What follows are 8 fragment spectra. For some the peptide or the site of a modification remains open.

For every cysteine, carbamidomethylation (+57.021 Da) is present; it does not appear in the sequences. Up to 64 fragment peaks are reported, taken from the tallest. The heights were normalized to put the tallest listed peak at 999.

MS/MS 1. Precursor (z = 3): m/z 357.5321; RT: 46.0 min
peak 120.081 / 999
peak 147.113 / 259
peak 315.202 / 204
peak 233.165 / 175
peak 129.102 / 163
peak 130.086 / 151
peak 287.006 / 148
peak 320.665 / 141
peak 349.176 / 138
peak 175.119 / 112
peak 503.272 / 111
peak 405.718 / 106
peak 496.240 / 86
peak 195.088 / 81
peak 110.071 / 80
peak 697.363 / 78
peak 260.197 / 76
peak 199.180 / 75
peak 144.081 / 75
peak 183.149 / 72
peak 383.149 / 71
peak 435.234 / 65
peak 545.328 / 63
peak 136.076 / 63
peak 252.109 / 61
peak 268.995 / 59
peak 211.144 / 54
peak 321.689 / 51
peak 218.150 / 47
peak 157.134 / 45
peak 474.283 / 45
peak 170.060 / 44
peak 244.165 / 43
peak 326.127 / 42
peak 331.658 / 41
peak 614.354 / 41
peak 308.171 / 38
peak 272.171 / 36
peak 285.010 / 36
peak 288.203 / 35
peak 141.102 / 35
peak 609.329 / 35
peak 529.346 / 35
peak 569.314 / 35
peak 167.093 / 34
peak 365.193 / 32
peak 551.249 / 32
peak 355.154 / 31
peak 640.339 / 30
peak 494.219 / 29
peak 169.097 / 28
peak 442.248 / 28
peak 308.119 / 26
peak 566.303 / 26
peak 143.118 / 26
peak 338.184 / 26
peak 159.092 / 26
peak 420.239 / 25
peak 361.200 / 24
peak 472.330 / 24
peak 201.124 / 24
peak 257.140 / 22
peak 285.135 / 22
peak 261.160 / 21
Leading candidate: FLLGHGMPAK
Conf.: 0.99
Chemical formula: C50H79N13O11S; Monoisotopic mass: 1069.5743 Da; Precursor error: +0.2 ppm; Bond coverage: 6 of 9; Protein's organism: Homo sapiens
Ions assigned:
147.11 → y1+
218.15 → y2+
315.20 → y3+
320.67 → y6++
349.18 → y7++
405.72 → y8++
261.16 → b2+
129.10 → y1-H2O+
130.09 → y1-NH3+
201.12 → y2-NH3+
233.17 → a2+
141.10 → int. PA-CO
167.09 → int. GH-CO
169.10 → int. PA
195.09 → int. GH
252.11 → int. GHG
308.17 → int. LGH
326.13 → int. HGM
365.19 → int. LGHG
383.15 → int. GHGM
110.07 → imm H
120.08 → imm F

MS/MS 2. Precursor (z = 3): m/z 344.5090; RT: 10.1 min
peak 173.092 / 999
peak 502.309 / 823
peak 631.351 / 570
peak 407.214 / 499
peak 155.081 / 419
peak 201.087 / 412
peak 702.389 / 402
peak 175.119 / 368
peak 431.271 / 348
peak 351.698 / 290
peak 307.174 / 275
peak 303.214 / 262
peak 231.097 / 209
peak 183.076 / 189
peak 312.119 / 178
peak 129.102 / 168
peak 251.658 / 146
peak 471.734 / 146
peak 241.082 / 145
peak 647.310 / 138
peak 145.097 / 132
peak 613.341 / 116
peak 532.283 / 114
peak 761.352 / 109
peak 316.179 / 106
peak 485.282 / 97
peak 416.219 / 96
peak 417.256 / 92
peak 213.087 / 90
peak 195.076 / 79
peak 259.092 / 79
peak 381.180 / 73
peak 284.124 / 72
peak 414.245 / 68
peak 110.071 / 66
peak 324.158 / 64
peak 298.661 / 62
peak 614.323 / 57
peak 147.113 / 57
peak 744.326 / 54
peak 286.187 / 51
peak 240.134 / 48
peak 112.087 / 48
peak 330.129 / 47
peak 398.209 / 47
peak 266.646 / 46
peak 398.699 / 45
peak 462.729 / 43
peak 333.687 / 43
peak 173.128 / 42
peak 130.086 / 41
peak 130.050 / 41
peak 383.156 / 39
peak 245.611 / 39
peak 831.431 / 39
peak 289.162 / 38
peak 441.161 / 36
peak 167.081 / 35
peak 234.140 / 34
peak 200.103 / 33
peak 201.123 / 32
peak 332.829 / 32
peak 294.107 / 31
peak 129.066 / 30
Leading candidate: AEEAEAQKR
Conf.: 0.99
Chemical formula: C41H70N14O17; Monoisotopic mass: 1030.5043 Da; Precursor error: +0.8 ppm; Bond coverage: 7 of 8; Protein's organism: Homo sapiens
Ions assigned:
175.12 → y1+
303.21 → y2+
431.27 → y3+
502.31 → y4+
251.66 → y4++
631.35 → y5+
316.18 → y5++
702.39 → y6+
351.70 → y6++
831.43 → y7+
416.22 → y7++
201.09 → b2+
330.13 → b3+
286.19 → y2-NH3+
414.25 → y3-NH3+
485.28 → y4-NH3+
613.34 → y5-H2O+
614.32 → y5-NH3+
307.17 → y5-H2O++
407.21 → y7-H2O++
471.73 → y8-H2O++
183.08 → b2-H2O+
312.12 → b3-H2O+
383.16 → b4-H2O+
173.09 → a2+
200.10 → int. AQ
231.10 → int. EE-CO
241.08 → int. EE-H2O
259.09 → int. EE
112.09 → imm R-NH3

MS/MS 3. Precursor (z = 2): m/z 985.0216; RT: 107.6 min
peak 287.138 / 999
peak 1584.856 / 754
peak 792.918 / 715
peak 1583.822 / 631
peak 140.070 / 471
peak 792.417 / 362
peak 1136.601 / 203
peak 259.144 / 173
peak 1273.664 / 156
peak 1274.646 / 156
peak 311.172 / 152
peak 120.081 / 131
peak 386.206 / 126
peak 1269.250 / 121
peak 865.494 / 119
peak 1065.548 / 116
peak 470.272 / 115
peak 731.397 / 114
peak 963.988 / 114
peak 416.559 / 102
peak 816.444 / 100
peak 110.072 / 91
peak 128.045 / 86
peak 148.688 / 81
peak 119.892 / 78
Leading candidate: (ac)-PFVPNVHAAEFVPSFLR
Conf.: 0.90
Chemical formula: C95H137N23O23; Monoisotopic mass: 1968.0258 Da; Precursor error: +1.5 ppm; Bond coverage: 6 of 16; Protein's organism: Homo sapiens
Ions assigned:
865.49 → y7+
1136.60 → y10+
1273.66 → y11+
1583.82 → y14+
792.42 → y14++
140.07 → b1+
287.14 → b2+
386.21 → b3+
259.14 → a2+
311.17 → int. VPN
110.07 → imm H
120.08 → imm F

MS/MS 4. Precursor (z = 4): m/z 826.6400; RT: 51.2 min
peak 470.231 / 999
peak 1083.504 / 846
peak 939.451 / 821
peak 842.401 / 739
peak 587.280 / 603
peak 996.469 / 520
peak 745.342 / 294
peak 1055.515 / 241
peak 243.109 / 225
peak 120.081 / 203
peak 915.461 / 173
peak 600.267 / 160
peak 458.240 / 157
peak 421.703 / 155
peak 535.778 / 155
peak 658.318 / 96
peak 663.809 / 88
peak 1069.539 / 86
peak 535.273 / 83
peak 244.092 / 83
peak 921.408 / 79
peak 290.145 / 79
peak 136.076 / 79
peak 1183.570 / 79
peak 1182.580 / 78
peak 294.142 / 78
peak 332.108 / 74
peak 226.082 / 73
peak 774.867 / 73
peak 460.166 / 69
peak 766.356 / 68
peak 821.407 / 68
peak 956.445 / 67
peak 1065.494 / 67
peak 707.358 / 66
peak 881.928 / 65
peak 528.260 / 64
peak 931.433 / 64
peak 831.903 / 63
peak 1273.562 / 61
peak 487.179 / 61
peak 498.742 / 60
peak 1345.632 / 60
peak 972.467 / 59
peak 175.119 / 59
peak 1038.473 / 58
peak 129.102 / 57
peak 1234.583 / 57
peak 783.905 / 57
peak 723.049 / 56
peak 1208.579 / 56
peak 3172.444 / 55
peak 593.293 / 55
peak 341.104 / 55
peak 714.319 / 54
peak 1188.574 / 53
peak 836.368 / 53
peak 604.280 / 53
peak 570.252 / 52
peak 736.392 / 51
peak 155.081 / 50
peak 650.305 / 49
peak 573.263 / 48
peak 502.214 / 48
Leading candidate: NQDEINKNVMSAFGLTDDQVSGPPSAPAEDR selected as M+1
Conf.: 0.90
Chemical formula: C137H216N40O53S; Monoisotopic mass: 3301.5157 Da; Bond coverage: 18 of 30; Protein's organism: Homo sapiens
Ions assigned:
175.12 → y1+
290.15 → y2+
587.28 → y5+
294.14 → y5++
658.32 → y6+
745.34 → y7+
939.45 → y9+
470.23 → y9++
996.47 → y10+
498.74 → y10++
1083.50 → y11+
1182.58 → y12+
243.11 → b2+
487.18 → b4+
600.27 → b5+
714.32 → b6+
842.40 → b7+
421.70 → b7++
956.45 → b8+
1055.52 → b9+
528.26 → b9++
774.87 → b14++
881.93 → b16++
570.25 → y5-NH3+
1065.49 → y11-H2O+
226.08 → b2-NH3+
341.10 → b3-NH3+
1038.47 → b9-NH3+
663.81 → b12-H2O++
766.36 → b14-NH3++
155.08 → int. GP
244.09 → int. QD
332.11 → int. TDD
460.17 → int. TDDQ
120.08 → imm F

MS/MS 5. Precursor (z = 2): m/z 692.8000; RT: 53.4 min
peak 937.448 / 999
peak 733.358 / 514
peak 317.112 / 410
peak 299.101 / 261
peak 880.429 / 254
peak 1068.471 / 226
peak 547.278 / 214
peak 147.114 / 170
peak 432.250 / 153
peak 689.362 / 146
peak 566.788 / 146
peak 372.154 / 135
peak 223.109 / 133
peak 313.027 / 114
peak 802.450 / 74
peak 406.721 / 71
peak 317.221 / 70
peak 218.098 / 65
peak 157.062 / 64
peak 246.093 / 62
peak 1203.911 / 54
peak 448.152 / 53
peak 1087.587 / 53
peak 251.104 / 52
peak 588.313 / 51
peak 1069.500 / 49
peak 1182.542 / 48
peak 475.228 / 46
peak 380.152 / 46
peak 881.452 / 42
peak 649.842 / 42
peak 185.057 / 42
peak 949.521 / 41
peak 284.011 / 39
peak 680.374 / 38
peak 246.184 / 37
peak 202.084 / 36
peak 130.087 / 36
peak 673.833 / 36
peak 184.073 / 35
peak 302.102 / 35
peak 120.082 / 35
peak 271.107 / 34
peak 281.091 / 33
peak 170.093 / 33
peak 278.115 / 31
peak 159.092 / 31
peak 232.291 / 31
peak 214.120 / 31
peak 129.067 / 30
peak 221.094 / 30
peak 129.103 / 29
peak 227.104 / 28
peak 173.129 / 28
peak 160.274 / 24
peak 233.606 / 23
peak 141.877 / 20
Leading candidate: NSN(deam)MGFWDDAVK
Conf.: 0.50
Also possible: N(deam)SNMGFWDDAVK [0.45]
The fragments leave the site open.
Protein's organism: Homo sapiens
Ions assigned, taking the likeliest candidate:
147.11 → y1+
246.18 → y2+
317.22 → y3+
432.25 → y4+
547.28 → y5+
733.36 → y6+
880.43 → y7+
937.45 → y8+
202.08 → b2+
317.11 → b3+
448.15 → b4+
129.10 → y1-H2O+
130.09 → y1-NH3+
184.07 → b2-H2O+
185.06 → b2-NH3+
299.10 → b3-H2O+
302.10 → int. DDA
120.08 → imm F
159.09 → imm W

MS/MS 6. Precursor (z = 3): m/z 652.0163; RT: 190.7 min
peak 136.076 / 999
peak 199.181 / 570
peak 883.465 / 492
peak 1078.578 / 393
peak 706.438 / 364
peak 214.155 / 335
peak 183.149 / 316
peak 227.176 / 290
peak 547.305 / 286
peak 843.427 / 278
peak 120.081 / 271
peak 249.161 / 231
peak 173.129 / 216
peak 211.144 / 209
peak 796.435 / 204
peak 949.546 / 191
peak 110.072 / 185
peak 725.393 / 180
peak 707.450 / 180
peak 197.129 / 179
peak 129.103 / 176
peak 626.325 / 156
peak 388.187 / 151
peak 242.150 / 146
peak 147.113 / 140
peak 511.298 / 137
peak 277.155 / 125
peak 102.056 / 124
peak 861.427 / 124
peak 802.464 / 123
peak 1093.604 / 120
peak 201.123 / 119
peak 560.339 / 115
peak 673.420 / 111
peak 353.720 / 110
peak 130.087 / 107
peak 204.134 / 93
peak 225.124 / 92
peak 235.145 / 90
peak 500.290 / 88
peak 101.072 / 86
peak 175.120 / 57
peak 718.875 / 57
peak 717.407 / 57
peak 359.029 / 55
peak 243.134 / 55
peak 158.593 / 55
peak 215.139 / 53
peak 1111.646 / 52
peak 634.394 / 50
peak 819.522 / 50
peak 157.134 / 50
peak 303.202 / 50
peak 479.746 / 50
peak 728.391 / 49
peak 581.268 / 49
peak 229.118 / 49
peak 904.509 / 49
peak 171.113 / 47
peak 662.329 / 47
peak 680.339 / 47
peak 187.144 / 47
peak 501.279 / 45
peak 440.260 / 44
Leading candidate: QLYLLDDPLSAVDAHVGK
Conf.: 0.80
Also possible: QIYLLDDPLSAVDAHVGK [0.15]
Leucine and isoleucine cannot be told apart here.
Ions assigned, taking the likeliest candidate:
147.11 → y1+
204.13 → y2+
303.20 → y3+
440.26 → y4+
511.30 → y5+
626.33 → y6+
725.39 → y7+
796.44 → y8+
883.47 → y9+
1093.60 → y11+
547.31 → y11++
662.33 → y13++
718.88 → y14++
242.15 → b2+
861.43 → b7+
129.10 → y1-H2O+
130.09 → y1-NH3+
225.12 → b2-NH3+
388.19 → b3-NH3+
500.29 → b4-H2O+
728.39 → b6-H2O+
843.43 → b7-H2O+
101.07 → a1+
214.16 → a2+
171.11 → int. AV
173.13 → int. LS-CO
183.15 → int. PL-CO
199.18 → int. LL-CO
201.12 → int. LS
211.14 → int. PL
227.18 → int. LL
229.12 → int. LD
249.16 → int. LY-CO
277.16 → int. LY
110.07 → imm H
136.08 → imm Y

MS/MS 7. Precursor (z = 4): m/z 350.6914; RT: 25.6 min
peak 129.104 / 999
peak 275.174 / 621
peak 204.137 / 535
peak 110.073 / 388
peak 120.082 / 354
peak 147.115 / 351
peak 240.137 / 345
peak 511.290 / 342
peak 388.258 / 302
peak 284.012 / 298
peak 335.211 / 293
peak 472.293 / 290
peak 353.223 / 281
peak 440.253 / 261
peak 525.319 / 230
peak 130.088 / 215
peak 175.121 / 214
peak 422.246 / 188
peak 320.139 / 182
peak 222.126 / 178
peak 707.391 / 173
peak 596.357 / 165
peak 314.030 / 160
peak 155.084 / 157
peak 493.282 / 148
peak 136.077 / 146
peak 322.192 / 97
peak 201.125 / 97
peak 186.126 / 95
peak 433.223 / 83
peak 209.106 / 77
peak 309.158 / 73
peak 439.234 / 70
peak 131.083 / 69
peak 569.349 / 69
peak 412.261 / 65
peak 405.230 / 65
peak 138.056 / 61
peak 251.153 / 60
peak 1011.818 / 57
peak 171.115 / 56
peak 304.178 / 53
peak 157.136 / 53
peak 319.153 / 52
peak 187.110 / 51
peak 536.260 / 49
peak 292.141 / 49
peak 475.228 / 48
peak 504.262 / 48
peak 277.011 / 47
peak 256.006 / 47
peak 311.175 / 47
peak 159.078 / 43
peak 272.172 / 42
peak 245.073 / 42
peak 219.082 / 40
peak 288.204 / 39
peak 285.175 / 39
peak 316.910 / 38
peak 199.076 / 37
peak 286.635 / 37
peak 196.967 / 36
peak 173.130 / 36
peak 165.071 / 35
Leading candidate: EKLSAM(ox)QAHLAGK
Conf.: 0.99
Chemical formula: C59H102N18O19S; Monoisotopic mass: 1398.7289 Da; Precursor error: +5.4 ppm; Bond coverage: 6 of 12; Protein's organism: Homo sapiens
Ions assigned:
147.12 → y1+
204.14 → y2+
275.17 → y3+
388.26 → y4+
525.32 → y5+
596.36 → y6+
129.10 → y1-H2O+
130.09 → y1-NH3+
186.13 → y2-H2O+
187.11 → y2-NH3+
707.39 → y7-NH3+
240.14 → b2-H2O+
353.22 → b3-H2O+
440.25 → b4-H2O+
511.29 → b5-H2O+
131.08 → int. SA-CO
159.08 → int. SA
173.13 → int. LS-CO
201.13 → int. LS
209.11 → int. AH
219.08 → int. AM(ox)
251.15 → int. HL
322.19 → int. AHL
110.07 → imm H

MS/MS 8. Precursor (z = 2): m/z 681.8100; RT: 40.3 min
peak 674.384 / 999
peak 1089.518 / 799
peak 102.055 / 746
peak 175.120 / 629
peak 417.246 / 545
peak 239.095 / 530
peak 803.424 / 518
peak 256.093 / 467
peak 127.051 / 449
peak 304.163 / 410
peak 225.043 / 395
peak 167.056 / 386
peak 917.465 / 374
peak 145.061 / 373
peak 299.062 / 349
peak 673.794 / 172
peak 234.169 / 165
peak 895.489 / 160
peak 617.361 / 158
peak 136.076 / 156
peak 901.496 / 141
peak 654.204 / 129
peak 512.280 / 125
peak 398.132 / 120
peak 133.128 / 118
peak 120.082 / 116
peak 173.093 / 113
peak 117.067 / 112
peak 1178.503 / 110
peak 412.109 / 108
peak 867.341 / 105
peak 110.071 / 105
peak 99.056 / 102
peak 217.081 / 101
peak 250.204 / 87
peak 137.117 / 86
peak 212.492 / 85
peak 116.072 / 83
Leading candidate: GSEN(deam)GNEGSLLER
Conf.: 0.98
Chemical formula: C53H87N17O25; Monoisotopic mass: 1361.6059 Da; Precursor error: -0.3 ppm; Bond coverage: 9 of 12; Protein's organism: Homo sapiens
Ions assigned:
175.12 → y1+
304.16 → y2+
417.25 → y3+
617.36 → y5+
674.38 → y6+
803.42 → y7+
917.47 → y8+
1089.52 → y10+
145.06 → b2+
127.05 → b2-H2O+
256.09 → b3-H2O+
117.07 → a2+
217.08 → int. SE
102.06 → imm E

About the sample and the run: Source species: Homo sapiens. Proteins were proteolysed with trypsin. The spectra were recorded with HCD fragmentation.